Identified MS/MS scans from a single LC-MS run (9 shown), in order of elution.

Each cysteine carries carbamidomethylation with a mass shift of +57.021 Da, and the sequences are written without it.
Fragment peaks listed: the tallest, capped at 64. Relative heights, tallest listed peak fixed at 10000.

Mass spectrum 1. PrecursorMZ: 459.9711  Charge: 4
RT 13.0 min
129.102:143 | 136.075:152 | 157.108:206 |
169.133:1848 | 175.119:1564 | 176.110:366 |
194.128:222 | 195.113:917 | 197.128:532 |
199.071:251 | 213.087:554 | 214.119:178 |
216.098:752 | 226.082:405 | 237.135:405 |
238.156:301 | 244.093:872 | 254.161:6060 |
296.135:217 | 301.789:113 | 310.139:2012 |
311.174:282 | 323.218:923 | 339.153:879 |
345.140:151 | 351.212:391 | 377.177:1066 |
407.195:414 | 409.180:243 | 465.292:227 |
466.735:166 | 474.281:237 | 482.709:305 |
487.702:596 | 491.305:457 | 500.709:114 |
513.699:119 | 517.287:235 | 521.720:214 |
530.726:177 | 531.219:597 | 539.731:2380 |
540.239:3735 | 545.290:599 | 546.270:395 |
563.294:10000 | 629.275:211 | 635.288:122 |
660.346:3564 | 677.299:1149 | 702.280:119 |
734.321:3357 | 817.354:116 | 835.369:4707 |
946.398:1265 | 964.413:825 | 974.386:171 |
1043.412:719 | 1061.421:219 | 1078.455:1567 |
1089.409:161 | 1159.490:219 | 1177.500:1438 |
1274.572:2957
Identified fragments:
  175.119 y1 +R
  377.177 y3 +SD
  540.239 y4 +Y
  677.299 y5 +H
  339.153 y5²⁺
  734.321 y6 +G
  835.369 y7 +T
  964.413 y8 +E
  482.709 y8²⁺
  1078.455 y9 +N
  539.731 y9²⁺
  1274.572 y11 +PV
  254.161 b2 +RP
  351.212 b3 +P
  176.110 b3²⁺
  563.294 b5 +PD
  660.346 b6 +P
  157.108 y1-H2O
  817.354 y7-H2O
  409.180 y7-H2O²⁺
  946.398 y8-H2O
  1061.421 y9-NH3
  530.726 y9-H2O²⁺
  531.219 y9-NH3²⁺
  629.275 y11-NH3²⁺
  237.135 b2-NH3
  546.270 b5-NH3
  323.218 a3
  169.133 internal PV-CO
  195.113 internal PP
  197.128 internal PV
  213.087 internal PD
  214.119 internal VN
  216.098 internal NE-CO
  226.082 internal NE-H2O
  244.093 internal NE
  296.135 internal TGH
  310.139 internal PPD
  345.140 internal NET
  407.195 internal PPPD
  136.075 Imm-Y
Proposed peptide: RPPPDPVNETGHYSDR
Confidence in the match: high
Runners-up: nothing close
Molecular formula: C78H117N25O27
Organism: Sordaria macrospora
Neutral mass: 1835.855 Da

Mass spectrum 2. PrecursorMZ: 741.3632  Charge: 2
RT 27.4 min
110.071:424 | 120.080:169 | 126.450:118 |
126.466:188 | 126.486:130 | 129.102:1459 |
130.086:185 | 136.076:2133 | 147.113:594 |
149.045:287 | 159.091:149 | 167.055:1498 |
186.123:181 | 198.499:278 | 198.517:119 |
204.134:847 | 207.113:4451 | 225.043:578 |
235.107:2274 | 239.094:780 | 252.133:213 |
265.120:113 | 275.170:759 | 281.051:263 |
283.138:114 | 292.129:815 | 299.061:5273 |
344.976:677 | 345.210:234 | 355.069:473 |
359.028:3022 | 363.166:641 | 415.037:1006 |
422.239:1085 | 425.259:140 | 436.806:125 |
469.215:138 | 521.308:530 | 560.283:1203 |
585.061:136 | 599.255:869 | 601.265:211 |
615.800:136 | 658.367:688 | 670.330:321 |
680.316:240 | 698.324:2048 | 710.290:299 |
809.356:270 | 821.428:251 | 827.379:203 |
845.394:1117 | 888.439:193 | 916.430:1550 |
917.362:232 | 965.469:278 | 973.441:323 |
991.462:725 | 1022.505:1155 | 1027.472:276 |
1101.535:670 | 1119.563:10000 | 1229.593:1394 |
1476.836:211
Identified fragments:
  147.113 y1 +K
  204.134 y2 +G
  275.170 y3 +A
  422.239 y4 +F
  521.308 y5 +V
  658.367 y6 +H
  821.428 y7 +Y
  1022.505 y10 +GGS
  1119.563 y11 +P
  560.283 y11²⁺
  235.107 b2 +AY
  363.166 b3 +Q
  129.102 y1-H2O
  130.086 y1-NH3
  186.123 y2-H2O
  615.800 y12-NH3²⁺
  207.113 a2
  283.138 internal QPG
  292.129 internal YQ
  599.255 internal PGGSYH
  110.071 Imm-H
  120.080 Imm-F
  136.076 Imm-Y
Proposed peptide: AYQPGGSYHVFAGK
Confidence in the match: high
Runners-up: nothing close
Molecular formula: C69H96N18O19
Organism: Sordaria macrospora
Neutral mass: 1480.712 Da

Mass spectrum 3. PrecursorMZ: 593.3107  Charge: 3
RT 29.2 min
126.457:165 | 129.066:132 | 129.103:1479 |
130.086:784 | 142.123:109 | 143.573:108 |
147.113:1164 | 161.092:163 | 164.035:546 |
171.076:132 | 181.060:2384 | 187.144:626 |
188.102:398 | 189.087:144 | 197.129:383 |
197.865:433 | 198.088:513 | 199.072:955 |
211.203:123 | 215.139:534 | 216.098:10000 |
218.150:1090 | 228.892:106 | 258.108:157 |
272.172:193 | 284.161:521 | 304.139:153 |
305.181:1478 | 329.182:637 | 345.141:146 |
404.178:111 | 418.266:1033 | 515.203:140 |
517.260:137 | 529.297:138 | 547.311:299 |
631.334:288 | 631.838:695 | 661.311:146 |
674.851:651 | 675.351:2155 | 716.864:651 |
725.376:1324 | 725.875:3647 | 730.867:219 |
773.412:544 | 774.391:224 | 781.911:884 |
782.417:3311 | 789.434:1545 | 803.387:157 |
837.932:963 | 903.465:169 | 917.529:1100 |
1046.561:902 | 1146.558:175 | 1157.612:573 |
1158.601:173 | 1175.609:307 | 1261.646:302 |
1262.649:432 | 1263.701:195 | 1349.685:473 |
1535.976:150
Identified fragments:
  147.113 y1 +K
  218.150 y2 +A
  305.181 y3 +S
  418.266 y4 +L
  547.311 y5 +E
  789.434 y7 +IE
  917.529 y8 +K
  1046.561 y9 +E
  631.334 y11²⁺ +SQ
  674.851 y12²⁺ +S
  725.376 y13²⁺ +T
  781.911 y14²⁺ +I
  216.098 b2 +SQ
  329.182 b3 +I
  517.260 b5 +TS
  129.103 y1-H2O
  130.086 y1-NH3
  529.297 y5-H2O
  1157.612 y10-NH3
  716.864 y13-NH3²⁺
  198.088 b2-H2O
  199.072 b2-NH3
  188.102 a2
  161.092 internal TS-CO
  171.076 internal TS-H2O
  187.144 internal IT-CO
  189.087 internal TS
  197.129 internal IT-H2O
  215.139 internal IT
  258.108 internal QE
  345.141 internal SQE
  404.178 internal TSSQ
Proposed peptide: SQITSSQEKIEELSAK
Confidence in the match: high
Runners-up: nothing close
Molecular formula: C74H128N20O30
Organism: Sordaria macrospora
Neutral mass: 1776.910 Da

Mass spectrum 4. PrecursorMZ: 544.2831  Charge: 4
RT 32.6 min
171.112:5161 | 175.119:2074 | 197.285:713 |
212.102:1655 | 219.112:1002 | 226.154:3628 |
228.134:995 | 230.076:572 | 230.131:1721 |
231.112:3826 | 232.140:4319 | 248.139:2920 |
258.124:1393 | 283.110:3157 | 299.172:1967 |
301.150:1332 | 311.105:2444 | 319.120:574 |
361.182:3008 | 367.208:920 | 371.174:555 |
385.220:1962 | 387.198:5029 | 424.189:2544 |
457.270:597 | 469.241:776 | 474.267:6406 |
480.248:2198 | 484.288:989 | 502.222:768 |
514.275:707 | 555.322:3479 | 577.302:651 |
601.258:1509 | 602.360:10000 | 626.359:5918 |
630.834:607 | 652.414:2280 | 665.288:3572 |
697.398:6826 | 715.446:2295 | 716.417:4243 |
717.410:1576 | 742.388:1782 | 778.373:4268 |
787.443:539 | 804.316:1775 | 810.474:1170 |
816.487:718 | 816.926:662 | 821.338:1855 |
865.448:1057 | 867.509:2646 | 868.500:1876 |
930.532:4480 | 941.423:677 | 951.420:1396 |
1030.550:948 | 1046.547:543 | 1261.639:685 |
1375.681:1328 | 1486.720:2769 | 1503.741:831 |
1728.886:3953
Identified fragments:
  175.119 y1 +R
  232.140 y2 +G
  361.182 y3 +E
  474.267 y4 +I
  602.360 y5 +K
  715.446 y6 +I
  816.487 y7 +T
  930.532 y8 +N
  630.834 y11²⁺ +NTD
  1375.681 y12 +D
  1503.741 y13 +Q
  1728.886 y15 +PK
  171.112 b2 +AV
  299.172 b3 +Q
  514.275 y9-H2O²⁺
  1486.720 y13-NH3
  778.373 b14-NH3²⁺
  469.241 internal PKQD
Proposed peptide: AVQFPKQDNTDNTIKIEGR
Confidence in the match: high
Runners-up: nothing close
Molecular formula: C93H152N28O32
Organism: Sordaria macrospora
Neutral mass: 2173.103 Da
Probably mixed in: LGNDSNYGLAAAVHTK (3+, m/z 544.28): y3 385.220, y4 484.288, y5 555.322, b6 601.258, y6 626.359, y7 697.398, b8 821.338, y9 867.509

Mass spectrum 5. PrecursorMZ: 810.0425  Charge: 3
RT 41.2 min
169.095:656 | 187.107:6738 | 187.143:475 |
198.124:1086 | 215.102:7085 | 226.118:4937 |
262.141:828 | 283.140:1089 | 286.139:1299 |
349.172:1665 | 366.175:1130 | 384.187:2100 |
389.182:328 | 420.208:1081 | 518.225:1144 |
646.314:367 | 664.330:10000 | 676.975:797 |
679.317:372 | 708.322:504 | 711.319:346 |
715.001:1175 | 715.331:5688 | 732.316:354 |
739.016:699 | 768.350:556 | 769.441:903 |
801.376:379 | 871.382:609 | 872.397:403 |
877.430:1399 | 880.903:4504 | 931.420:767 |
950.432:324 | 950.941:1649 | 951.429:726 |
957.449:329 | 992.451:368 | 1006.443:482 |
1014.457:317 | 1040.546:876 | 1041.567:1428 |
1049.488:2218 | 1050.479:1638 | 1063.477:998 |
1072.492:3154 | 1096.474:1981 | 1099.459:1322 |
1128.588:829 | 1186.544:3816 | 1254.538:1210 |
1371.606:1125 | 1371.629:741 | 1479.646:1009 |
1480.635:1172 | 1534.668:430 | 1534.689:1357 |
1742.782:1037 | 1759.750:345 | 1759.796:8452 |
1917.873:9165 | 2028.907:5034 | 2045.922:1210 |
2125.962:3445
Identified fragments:
  262.141 y2 +DK
  349.172 y3 +S
  420.208 y4 +A
  664.330 y6 +PF
  877.430 y8 +NV
  1049.488 y10 +GD
  1186.544 y11 +H
  1371.629 y13 +GQ
  1534.689 y14 +Y
  1759.796 y16 +PQ
  1917.873 y18 +GT
  2045.922 y19 +Q
  715.001 y20³⁺ +P
  215.102 b2 +DV
  286.139 b3 +A
  931.420 b18²⁺
  646.314 y6-H2O
  1742.782 y16-NH3
  950.432 y18-H2O²⁺
  2028.907 y19-NH3
  1014.457 y19-H2O²⁺
  2125.962 y20-NH3
  1063.477 y20-NH3²⁺
  1534.668 b15-NH3
  187.107 a2
  198.124 internal PQ-CO
  226.118 internal PQ
  283.140 internal PQG
  384.187 internal PQGT
  389.182 internal PQY
  518.225 internal PFASD
  711.319 internal PQYGQH
Proposed peptide: DVAPQGTPQYGQHGDNVPFASDK
Confidence in the match: high
Runners-up: nothing close
Molecular formula: C105H154N30O37
Organism: Sordaria macrospora
Neutral mass: 2427.106 Da

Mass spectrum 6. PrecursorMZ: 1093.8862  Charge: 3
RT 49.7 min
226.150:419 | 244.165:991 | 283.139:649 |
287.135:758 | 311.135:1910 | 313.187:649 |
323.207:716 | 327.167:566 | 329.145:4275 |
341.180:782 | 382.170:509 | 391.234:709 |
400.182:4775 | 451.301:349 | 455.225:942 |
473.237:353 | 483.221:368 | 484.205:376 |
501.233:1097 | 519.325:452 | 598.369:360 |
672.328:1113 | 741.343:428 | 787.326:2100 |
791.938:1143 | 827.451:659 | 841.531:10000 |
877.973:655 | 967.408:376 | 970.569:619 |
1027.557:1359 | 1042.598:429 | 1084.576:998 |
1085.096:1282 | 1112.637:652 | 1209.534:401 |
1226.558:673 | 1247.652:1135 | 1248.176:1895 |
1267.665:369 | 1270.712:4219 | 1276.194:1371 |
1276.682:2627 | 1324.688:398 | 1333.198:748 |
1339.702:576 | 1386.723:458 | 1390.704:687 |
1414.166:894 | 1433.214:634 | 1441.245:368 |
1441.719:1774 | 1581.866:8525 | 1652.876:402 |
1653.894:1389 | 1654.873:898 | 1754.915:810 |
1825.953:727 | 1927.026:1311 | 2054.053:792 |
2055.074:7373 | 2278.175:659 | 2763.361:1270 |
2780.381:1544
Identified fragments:
  244.165 y2 +PK
  391.234 y3 +F
  519.325 y4 +K
  841.531 y7 +PPK
  970.569 y8 +E
  1112.637 y10 +AA
  1270.712 y12 +GT
  1581.866 y15 +PVD
  1652.876 y16 +A
  2054.053 y21
  1027.557 y21²⁺
  329.145 b3 +(+42.01)-ATN
  400.182 b4 +A
  501.233 b5 +T
  787.326 b8 +DNG
  1226.558 b12
  2278.175 y23-NH3
  311.135 b3-H2O
  382.170 b4-H2O
  483.221 b5-H2O
  484.205 b5-NH3
  967.408 b10-H2O
  1209.534 b12-NH3
  473.237 a5
  287.135 internal TNA
  323.207 internal PPK
  327.167 internal PTQ
  341.180 internal ATAP
  451.301 internal PPKK
  598.369 internal PPKKF
Proposed peptide: (+42.01)-ATNATDNGPTQIGATATAPVDGTAAEPPKKFPK
Confidence in the match: fairly high
Runners-up: nothing close
Molecular formula: C142H227N39O50
Organism: Sordaria macrospora
Neutral mass: 3278.637 Da

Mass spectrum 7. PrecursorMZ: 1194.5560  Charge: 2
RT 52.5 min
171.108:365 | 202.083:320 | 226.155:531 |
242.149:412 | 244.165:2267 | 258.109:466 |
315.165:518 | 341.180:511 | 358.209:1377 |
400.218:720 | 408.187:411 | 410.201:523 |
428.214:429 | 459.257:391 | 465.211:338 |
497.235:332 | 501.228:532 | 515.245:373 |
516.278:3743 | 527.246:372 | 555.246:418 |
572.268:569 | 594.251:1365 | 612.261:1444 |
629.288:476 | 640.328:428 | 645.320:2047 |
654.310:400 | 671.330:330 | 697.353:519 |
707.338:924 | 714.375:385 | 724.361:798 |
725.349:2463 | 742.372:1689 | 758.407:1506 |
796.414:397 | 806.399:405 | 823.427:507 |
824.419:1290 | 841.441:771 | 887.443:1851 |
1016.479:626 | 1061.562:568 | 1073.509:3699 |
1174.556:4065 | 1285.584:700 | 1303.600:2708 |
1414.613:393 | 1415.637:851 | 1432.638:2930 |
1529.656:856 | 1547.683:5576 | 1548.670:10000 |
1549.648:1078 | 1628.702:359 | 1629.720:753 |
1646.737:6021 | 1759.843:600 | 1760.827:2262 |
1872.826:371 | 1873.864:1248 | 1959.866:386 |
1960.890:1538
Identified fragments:
  244.165 y2 +PK
  358.209 y3 +N
  459.257 y4 +T
  516.278 y5 +G
  645.320 y6 +E
  758.407 y7 +L
  887.443 y8 +E
  1016.479 y9 +E
  1073.509 y10 +G
  1174.556 y11 +T
  1303.600 y12 +E
  1432.638 y13 +E
  1646.737 y15 +VD
  1873.864 y17 +NL
  1960.890 y18 +S
  242.149 b3 +GLA
  428.214 b5 +GE
  515.245 b6 +S
  629.288 b7 +N
  742.372 b8 +L
  841.441 b9 +V
  1872.826 b18
  226.155 y2-H2O
  341.180 y3-NH3
  1285.584 y12-H2O
  1529.656 y14-H2O
  1629.720 y15-NH3
  410.201 b5-H2O
  497.235 b6-H2O
  612.261 b7-NH3
  724.361 b8-H2O
  725.349 b8-NH3
  823.427 b9-H2O
  824.419 b9-NH3
  400.218 a5
  714.375 a8
  202.083 internal SN
  258.109 internal AGE
  315.165 internal SNL
Proposed peptide: GLAGESNLVDEETGEELEGTNPK
Confidence in the match: high
Runners-up: nothing close
Molecular formula: C98H158N26O43
Organism: Sordaria macrospora
Neutral mass: 2387.097 Da

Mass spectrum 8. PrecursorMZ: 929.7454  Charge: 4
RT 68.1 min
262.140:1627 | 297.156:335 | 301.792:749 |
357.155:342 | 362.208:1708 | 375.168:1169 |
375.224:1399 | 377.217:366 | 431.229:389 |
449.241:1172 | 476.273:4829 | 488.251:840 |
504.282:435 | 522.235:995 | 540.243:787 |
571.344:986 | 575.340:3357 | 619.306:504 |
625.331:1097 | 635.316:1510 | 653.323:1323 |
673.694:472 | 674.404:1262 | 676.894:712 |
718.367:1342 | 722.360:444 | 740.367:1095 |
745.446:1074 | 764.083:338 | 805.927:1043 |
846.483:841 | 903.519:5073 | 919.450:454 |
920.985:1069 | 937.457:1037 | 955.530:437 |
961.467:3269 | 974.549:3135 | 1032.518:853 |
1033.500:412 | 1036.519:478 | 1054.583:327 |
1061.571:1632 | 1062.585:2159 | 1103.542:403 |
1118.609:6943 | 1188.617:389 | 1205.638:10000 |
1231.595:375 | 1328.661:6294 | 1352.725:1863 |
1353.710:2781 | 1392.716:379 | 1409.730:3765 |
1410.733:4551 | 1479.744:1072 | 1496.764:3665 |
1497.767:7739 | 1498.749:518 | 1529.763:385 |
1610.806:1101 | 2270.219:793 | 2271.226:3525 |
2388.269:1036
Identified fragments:
  504.282 y4
  619.306 y5 +D
  718.367 y6 +V
  961.467 y8 +GW
  1032.518 y9 +A
  1103.542 y10 +A
  1231.595 y12 +GA
  1328.661 y13 +P
  571.344 b5
  1054.583 b10
  676.894 b13²⁺ +GKI
  2388.269 b23
  1409.730 y14-H2O
  1610.806 y16-NH3
  805.927 y16-NH3²⁺
  2271.226 b22-H2O
  297.156 internal PGAA
  1410.733 y14-H2O iso1
Proposed peptide: KSLEIPEGTVGKIPMNSVHAVTVPGAAAGWVDTVER
Confidence in the match: fairly high
Runners-up: nothing close
Molecular formula: C164H267N45O51S
Organism: Sordaria macrospora
Neutral mass: 3714.952 Da
Probably mixed in: TFISGFSGSAGTAVVTLDK (2+, m/z 929.48): y2 262.140, b3 362.208, y3 375.224, b4 449.241, y4 476.273, y5 575.340, y6 674.404, y7 745.446, y9 903.519, y10 974.549, y12 1118.609, y13 1205.638, y16 1496.764

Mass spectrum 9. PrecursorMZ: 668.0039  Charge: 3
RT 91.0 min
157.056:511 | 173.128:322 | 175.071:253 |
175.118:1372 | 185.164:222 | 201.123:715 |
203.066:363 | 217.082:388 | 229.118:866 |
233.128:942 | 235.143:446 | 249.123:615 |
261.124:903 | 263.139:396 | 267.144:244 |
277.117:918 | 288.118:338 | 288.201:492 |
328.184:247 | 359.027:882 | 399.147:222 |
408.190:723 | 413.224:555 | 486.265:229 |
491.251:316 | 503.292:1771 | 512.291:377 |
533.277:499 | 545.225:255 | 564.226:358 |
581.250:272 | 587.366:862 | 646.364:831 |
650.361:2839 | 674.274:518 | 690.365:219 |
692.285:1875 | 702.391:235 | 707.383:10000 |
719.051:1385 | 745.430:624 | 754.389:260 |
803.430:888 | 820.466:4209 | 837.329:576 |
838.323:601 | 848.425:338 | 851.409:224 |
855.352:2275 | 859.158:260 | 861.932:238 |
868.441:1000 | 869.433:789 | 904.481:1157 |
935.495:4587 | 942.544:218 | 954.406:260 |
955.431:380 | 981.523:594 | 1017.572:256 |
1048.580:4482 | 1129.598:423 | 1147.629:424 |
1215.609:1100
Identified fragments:
  175.118 y1 +R
  288.201 y2 +I
  503.292 y4 +NT
  650.361 y5 +F
  707.383 y6 +G
  820.466 y7 +L
  935.495 y8 +D
  1048.580 y9 +L
  1147.629 y10 +V
  277.117 b2 +FE
  564.226 b5 +SEA
  692.285 b6 +Q
  855.352 b7 +Y
  954.406 b8 +V
  486.265 y4-NH3
  690.365 y6-NH3
  803.430 y7-NH3
  674.274 b6-H2O
  837.329 b7-H2O
  838.323 b7-NH3
  249.123 a2
  201.123 internal LD-CO
  217.082 internal ES
  229.118 internal LD
  235.143 internal YV-CO
  263.139 internal YV
  288.118 internal SEA
  328.184 internal VLD
  491.251 internal YVLD
Proposed peptide: FESEAQYVLDLGFNTIR
Confidence in the match: high
Runners-up: nothing close
Molecular formula: C91H136N22O29
Organism: Sordaria macrospora
Neutral mass: 2000.990 Da
Probably mixed in: SDPGLHQLVPYFVSFINNQVTHR (4+, m/z 667.85): b2 203.066, y3 413.224, y4 512.291, y6 754.389, b8 848.425, y7 868.441, y8 981.523

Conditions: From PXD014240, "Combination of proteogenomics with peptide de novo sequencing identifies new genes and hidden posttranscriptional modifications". This one is from Sordaria macrospora. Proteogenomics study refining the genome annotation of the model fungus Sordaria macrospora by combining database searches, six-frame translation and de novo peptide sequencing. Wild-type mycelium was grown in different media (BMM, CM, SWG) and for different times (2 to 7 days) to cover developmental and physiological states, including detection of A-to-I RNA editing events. Enzyme: trypsin.